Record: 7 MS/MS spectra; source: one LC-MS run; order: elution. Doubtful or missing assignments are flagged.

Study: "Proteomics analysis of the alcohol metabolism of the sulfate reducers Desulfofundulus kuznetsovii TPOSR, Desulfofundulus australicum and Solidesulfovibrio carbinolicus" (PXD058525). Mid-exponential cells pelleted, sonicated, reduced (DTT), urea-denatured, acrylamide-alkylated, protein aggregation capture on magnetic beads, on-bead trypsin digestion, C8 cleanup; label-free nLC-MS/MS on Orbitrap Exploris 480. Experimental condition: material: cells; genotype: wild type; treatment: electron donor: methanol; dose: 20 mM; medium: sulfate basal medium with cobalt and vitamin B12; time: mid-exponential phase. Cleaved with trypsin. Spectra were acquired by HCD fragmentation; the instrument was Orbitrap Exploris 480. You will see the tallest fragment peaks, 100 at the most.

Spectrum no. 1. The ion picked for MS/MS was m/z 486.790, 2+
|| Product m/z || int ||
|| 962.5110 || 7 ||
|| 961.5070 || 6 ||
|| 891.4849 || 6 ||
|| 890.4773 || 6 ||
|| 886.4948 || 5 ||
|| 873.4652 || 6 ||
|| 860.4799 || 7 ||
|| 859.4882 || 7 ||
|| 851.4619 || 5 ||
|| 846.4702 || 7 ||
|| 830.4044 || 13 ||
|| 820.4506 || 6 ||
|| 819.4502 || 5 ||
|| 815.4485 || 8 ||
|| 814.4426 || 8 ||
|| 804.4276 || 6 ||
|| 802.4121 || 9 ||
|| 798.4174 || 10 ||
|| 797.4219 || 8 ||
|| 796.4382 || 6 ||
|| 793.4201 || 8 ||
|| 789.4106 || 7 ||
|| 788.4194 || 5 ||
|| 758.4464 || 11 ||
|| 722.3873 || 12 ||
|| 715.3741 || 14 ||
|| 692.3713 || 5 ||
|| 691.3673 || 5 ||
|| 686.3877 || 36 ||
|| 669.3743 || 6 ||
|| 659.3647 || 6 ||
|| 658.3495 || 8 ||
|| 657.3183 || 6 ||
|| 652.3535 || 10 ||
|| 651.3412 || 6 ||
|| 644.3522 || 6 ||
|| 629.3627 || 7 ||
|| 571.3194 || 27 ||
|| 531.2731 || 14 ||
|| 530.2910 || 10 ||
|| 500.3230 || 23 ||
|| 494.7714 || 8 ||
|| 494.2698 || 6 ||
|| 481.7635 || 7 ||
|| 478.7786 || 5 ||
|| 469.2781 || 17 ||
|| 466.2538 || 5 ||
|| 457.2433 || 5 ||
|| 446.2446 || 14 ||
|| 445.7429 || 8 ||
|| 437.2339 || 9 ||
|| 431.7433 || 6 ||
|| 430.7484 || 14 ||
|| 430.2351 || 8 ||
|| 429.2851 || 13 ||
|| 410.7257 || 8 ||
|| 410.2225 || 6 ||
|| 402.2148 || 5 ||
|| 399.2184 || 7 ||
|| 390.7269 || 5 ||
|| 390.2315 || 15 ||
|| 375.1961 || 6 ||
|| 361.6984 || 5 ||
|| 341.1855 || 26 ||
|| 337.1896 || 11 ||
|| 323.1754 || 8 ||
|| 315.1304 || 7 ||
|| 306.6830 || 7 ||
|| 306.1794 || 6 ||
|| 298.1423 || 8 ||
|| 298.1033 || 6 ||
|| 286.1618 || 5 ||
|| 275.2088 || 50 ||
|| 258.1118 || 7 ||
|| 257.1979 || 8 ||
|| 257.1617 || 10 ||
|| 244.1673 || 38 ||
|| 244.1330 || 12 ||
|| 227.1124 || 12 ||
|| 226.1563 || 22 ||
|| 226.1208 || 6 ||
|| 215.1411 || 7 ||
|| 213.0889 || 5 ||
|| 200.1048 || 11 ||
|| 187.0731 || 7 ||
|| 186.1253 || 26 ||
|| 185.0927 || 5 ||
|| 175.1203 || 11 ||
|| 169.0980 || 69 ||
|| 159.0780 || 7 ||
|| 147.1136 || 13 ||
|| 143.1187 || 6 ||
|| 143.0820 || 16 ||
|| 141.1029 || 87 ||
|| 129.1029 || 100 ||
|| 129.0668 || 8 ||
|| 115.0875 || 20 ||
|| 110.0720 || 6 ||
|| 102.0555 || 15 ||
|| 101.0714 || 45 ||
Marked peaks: y1-H2O = 129.1029, y2 = 244.1673, y2-H2O = 226.1563, imm. E = 102.0555, y5 = 531.2731, y1 = 147.1136, y7 = 758.4464, y8 = 859.4882, b2 = 215.1411, y6 = 659.3647, b6-NH3++ = 306.1794
Possible sequences: {"ITVKGETPK": "80%", "anything else": "20%"}
Likely also present: AADGSPVAER (2+, m/z 486.74): b2 = 143.0820, y1 = 175.1203, b3 = 258.1118, b4 = 315.1304, y5 = 571.3194, y7 = 715.3741, y8 = 830.4044

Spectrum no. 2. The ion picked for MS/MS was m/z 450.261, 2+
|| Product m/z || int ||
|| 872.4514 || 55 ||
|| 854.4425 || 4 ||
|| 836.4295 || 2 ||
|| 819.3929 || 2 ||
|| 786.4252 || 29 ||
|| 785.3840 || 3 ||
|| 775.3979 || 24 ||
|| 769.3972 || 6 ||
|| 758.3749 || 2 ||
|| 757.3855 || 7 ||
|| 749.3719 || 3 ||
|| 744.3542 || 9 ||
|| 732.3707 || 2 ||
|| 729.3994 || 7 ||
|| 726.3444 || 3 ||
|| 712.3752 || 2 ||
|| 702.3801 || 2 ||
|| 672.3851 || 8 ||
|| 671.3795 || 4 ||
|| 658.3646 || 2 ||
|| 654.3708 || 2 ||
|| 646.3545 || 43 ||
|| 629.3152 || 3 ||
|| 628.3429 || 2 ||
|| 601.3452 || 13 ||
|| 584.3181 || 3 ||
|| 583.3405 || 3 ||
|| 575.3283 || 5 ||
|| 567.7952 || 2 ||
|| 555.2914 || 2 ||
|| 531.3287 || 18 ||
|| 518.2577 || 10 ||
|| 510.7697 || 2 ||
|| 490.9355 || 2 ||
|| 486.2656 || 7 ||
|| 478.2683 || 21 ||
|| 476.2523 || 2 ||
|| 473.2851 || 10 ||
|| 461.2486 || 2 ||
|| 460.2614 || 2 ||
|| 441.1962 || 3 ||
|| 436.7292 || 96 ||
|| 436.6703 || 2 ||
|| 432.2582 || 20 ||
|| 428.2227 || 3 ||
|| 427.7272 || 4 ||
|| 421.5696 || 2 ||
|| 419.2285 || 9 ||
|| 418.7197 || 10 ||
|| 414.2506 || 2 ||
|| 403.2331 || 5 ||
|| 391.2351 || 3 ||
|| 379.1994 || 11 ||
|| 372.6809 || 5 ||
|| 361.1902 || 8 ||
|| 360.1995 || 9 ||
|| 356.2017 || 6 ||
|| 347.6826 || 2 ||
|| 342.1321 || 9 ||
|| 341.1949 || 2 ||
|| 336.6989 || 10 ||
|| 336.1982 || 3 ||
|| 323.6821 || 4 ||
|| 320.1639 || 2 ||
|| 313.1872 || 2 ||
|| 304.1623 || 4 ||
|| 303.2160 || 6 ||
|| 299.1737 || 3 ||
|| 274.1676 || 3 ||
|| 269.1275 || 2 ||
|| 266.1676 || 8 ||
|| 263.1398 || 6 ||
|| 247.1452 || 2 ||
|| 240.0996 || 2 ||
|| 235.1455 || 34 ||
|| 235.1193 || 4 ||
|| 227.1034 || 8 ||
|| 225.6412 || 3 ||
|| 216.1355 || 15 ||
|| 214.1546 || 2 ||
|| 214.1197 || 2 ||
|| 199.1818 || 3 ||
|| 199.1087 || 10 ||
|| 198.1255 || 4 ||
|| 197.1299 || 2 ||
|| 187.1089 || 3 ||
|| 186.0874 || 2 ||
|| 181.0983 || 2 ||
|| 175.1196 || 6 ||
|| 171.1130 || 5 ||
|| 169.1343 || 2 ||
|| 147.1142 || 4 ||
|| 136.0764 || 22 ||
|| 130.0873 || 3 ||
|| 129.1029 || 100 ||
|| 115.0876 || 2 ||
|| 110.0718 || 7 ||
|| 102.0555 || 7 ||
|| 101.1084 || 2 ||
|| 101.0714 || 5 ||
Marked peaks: y7 = 786.4252, y5 = 601.3452, y4 = 473.2851, y3 = 360.1995, y6 = 729.3994, y7-NH3 = 769.3972, y1 = 175.1196, b2 = 171.1130, imm. Q = 101.0714, y5-NH3 = 584.3181, b3 = 299.1737, y6-NH3 = 712.3752
Possible sequences: {"IGQQLGQR": "90%"}
Molecular formula: C37H66N14O12
Likely also present: SKYVPEDVERK (3+, m/z 450.58): y1 = 147.1142, b2 = 216.1355, y2 = 303.2160, b3 = 379.1994, y3 = 432.2582, b4 = 478.2683, y4 = 531.3287, y5 = 646.3545, y6 = 775.3979, b7 = 819.3929, y7 = 872.4514

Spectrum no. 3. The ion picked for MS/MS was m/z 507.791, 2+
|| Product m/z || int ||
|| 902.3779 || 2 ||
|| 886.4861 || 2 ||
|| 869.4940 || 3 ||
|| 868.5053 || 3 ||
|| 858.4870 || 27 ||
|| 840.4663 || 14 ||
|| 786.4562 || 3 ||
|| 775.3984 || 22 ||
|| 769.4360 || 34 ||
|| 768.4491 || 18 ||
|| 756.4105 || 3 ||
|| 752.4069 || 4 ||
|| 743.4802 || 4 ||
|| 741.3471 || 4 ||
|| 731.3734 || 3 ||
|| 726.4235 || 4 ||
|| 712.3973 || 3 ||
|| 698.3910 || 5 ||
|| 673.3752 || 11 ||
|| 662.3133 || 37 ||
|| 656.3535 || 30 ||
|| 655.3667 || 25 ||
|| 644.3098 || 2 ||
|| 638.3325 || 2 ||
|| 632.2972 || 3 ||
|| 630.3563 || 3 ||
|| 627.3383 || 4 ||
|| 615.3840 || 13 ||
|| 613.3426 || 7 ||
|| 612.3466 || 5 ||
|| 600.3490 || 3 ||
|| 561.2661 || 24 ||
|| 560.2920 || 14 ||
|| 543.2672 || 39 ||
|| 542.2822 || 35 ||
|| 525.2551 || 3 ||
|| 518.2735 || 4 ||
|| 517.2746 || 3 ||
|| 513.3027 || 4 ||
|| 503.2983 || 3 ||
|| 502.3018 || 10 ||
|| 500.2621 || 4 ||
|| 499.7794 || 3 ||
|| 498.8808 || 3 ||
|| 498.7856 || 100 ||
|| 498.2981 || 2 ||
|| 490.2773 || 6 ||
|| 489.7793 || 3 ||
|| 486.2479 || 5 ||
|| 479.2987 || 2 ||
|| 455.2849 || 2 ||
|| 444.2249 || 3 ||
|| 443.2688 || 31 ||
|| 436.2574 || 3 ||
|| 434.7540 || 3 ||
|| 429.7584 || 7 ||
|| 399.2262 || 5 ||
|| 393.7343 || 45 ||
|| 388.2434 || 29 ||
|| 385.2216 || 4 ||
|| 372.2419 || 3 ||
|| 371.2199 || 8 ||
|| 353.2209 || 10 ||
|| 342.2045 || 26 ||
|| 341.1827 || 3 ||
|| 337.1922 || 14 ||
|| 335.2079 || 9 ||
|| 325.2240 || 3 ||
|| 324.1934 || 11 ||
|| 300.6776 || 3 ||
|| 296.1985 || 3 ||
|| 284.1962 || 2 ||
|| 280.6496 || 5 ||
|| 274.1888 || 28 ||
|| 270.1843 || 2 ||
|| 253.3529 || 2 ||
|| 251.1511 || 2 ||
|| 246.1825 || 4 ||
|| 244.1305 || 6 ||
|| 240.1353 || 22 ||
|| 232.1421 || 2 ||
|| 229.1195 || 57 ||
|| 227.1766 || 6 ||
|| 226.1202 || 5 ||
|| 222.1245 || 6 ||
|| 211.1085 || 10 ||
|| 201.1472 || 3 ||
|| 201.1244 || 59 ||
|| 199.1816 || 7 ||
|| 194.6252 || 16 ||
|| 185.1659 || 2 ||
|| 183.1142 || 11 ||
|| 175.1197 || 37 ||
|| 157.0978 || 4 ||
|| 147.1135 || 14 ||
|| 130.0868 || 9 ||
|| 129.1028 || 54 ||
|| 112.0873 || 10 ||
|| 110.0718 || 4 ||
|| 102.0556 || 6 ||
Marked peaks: precursor-H2O++ = 498.7856, a2 = 201.1244, b2 = 229.1195, y7++ = 393.7343, y5-NH3 = 543.2672, y1 = 175.1197, y5-H2O = 542.2822, y7-NH3 = 769.4360, y8++ = 443.2688, y6-NH3 = 656.3535, y3 = 388.2434, b3 = 342.2045, y6-H2O = 655.3667, y7-H2O = 768.4491, y6++ = 337.1922, b8 = 840.4663, y5 = 560.2920, b3-H2O = 324.1934, y6 = 673.3752, b2-H2O = 211.1085, imm. R-NH3 = 112.0873, y3-NH3 = 371.2199, int. LL-CO = 199.1816, a1 = 102.0556, int. LL = 227.1766, int. LLGD = 399.2262, y4-NH3 = 486.2479, y5++ = 280.6496, y7-NH3++ = 385.2216, b6 = 627.3383, y8-NH3++ = 434.7540, y8-NH3 = 868.5053, y7 = 786.4562, int. LLG = 284.1962, b4 = 455.2849
Possible sequences: {"EVLLGDGRR": "80%", "anything else": "20%"}
Likely also present: GVDKLANAVK (2+, m/z 507.80): y1 = 147.1135, b2 = 157.0978, y2 = 246.1825, y5 = 502.3018, b5 = 513.3027, y6 = 615.3840, b7 = 698.3910, y7 = 743.4802

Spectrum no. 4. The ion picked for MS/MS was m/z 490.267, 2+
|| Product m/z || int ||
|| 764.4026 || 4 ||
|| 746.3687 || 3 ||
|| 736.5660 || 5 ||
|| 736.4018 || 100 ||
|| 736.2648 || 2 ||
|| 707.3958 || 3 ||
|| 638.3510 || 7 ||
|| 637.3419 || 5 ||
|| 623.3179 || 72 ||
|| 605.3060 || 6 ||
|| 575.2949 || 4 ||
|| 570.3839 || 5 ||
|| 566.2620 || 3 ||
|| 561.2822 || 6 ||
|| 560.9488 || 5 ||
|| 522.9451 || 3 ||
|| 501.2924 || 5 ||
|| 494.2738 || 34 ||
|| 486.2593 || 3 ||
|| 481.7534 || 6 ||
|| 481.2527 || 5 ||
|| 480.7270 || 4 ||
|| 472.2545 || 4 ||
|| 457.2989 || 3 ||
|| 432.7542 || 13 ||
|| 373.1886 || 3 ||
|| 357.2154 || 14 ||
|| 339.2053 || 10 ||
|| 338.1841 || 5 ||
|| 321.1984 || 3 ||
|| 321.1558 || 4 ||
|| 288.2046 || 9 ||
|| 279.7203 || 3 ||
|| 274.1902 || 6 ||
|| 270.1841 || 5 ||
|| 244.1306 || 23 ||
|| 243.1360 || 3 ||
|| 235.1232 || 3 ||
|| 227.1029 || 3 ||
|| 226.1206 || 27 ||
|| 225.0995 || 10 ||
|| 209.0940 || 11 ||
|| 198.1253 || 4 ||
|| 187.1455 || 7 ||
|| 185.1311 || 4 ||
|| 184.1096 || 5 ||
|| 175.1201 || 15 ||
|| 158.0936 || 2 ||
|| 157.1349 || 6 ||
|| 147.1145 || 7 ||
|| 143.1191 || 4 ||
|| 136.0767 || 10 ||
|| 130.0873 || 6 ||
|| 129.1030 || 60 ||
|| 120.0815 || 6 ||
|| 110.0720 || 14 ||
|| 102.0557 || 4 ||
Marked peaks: y6 = 736.4018, y5 = 623.3179, y4 = 494.2738, b2-H2O = 226.1206, b2 = 244.1306, y1 = 175.1201, b3 = 357.2154, y7++ = 432.7542, imm. Y = 136.0767, b3-H2O = 339.2053, precursor-NH3++ = 481.7534, y5-H2O = 605.3060, y2 = 338.1841, imm. E = 102.0557, y2-NH3 = 321.1558, b4 = 486.2593, int. LE = 243.1360, b2-NH3 = 227.1029, y1-NH3 = 158.0936
Possible sequences: {"DKLEGVYR": "95%"}
Molecular formula: C43H70N12O14

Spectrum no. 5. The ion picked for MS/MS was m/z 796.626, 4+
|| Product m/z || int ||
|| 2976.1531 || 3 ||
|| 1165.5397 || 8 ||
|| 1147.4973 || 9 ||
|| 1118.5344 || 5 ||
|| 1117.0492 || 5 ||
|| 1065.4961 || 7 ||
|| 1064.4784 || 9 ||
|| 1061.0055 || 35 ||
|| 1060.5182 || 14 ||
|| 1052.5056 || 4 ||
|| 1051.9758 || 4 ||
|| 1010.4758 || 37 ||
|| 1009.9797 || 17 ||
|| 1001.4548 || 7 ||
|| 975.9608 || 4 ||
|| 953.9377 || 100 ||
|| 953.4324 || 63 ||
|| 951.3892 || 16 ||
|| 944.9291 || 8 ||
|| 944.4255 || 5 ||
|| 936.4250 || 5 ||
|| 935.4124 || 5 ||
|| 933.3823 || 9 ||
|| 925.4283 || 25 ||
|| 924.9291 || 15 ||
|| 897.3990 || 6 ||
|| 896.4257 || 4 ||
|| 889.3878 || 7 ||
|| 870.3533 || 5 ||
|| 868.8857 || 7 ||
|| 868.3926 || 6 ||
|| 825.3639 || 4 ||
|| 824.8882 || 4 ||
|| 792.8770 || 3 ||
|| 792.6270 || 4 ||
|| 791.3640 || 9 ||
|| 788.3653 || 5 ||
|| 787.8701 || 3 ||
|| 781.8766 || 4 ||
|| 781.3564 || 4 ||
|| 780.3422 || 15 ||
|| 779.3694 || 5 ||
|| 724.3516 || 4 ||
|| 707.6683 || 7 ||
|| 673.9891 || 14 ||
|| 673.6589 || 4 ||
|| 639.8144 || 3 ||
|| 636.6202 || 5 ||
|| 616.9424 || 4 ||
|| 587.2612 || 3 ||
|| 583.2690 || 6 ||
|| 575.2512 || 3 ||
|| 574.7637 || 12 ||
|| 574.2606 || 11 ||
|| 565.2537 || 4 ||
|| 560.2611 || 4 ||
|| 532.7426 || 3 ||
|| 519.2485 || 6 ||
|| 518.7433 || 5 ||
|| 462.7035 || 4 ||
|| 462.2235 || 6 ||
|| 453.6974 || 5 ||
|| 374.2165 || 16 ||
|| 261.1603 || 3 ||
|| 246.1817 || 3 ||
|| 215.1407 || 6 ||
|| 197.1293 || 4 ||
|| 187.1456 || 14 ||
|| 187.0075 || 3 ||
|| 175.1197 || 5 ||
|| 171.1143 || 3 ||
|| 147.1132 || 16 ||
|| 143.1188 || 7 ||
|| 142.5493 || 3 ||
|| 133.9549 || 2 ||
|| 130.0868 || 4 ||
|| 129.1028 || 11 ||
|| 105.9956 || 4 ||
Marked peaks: none
Possible sequences: no peptide assigned

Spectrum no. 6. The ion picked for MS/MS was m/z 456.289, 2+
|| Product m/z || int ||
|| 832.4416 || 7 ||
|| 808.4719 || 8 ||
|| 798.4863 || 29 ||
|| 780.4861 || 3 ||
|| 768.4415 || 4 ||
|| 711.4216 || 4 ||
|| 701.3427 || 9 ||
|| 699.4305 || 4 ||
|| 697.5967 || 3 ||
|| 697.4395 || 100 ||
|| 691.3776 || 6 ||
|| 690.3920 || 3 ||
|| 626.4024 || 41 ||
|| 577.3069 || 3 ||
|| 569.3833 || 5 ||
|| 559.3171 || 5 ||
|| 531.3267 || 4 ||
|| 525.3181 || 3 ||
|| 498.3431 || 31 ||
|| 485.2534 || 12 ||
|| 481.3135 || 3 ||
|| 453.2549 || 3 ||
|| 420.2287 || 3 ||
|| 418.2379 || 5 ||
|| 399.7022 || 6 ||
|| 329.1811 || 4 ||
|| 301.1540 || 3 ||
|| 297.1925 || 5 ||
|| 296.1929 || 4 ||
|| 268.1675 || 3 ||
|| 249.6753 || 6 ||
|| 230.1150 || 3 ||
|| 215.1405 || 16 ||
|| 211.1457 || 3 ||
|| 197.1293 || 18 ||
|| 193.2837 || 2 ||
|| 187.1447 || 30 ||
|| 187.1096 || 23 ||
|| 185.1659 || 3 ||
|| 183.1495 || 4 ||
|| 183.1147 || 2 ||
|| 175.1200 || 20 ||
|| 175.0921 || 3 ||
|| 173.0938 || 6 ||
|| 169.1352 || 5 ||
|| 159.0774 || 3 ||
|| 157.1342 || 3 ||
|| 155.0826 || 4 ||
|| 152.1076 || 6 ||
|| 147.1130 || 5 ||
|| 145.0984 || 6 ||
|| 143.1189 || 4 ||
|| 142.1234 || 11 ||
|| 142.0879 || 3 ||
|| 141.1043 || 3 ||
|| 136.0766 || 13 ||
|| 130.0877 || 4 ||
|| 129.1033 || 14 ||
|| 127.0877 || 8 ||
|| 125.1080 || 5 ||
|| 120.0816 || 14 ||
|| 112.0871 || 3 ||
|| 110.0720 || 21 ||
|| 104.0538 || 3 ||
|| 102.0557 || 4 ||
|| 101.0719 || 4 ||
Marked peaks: y7 = 697.4395, y6 = 626.4024, y4 = 498.3431, a2 = 187.1447, y8 = 798.4863, y1 = 175.1200, b2-H2O = 197.1293, b2 = 215.1405, int. TA-CO = 145.0984, int. TA = 173.0938, y4++ = 249.6753, y5 = 569.3833, int. TA-H2O = 155.0826, int. PI-CO = 183.1495, y4-NH3 = 481.3135, b3-H2O = 268.1675, int. TAGA = 301.1540, int. TAG = 230.1150, int. PI = 211.1457, imm. R-NH3 = 112.0871
Possible sequences: {"LTAGAPILR": "98%"}
Molecular formula: C41H74N12O11

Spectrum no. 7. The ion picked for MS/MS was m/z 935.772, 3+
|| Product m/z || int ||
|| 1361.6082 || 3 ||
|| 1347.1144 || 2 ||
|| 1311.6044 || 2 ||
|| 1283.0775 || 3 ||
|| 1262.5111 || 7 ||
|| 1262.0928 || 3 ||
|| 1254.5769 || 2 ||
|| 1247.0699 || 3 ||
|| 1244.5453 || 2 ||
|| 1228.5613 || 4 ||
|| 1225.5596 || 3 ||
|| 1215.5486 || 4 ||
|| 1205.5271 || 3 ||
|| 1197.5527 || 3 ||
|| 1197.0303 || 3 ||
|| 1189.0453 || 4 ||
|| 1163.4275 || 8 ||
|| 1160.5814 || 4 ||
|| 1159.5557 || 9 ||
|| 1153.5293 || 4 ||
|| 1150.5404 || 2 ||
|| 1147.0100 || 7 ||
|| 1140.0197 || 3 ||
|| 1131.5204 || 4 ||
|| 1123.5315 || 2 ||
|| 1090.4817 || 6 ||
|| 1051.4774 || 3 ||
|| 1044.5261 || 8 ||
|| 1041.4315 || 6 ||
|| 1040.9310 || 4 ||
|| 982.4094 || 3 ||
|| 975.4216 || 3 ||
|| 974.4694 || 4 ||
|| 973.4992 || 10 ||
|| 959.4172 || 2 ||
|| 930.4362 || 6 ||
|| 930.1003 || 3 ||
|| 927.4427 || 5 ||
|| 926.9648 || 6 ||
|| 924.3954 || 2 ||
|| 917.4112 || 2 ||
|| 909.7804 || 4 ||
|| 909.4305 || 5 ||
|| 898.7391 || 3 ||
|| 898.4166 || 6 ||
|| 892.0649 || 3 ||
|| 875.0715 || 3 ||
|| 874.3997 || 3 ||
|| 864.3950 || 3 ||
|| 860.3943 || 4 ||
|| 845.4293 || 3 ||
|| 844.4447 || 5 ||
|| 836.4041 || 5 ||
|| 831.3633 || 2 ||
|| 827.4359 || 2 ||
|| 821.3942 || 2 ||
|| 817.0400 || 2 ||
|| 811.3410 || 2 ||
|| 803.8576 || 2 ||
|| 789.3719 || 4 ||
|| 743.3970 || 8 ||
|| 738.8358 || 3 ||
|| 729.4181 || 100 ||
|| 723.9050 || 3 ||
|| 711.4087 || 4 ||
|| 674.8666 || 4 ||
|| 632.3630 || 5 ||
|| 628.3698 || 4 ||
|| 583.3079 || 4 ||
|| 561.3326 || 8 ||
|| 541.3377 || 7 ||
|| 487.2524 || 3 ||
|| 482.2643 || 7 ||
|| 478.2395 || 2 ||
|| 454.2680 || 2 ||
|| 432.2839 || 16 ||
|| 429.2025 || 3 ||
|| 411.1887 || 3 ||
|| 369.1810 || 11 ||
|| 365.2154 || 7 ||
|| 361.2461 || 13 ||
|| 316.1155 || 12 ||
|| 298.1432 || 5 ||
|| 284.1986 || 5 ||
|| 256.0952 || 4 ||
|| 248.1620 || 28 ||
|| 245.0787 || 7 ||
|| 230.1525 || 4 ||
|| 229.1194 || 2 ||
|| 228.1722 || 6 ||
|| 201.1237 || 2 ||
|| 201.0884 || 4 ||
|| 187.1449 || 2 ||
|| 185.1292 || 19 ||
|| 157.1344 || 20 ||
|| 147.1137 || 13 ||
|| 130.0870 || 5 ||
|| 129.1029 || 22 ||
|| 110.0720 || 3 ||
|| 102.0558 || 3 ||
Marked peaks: none
Possible sequences: none found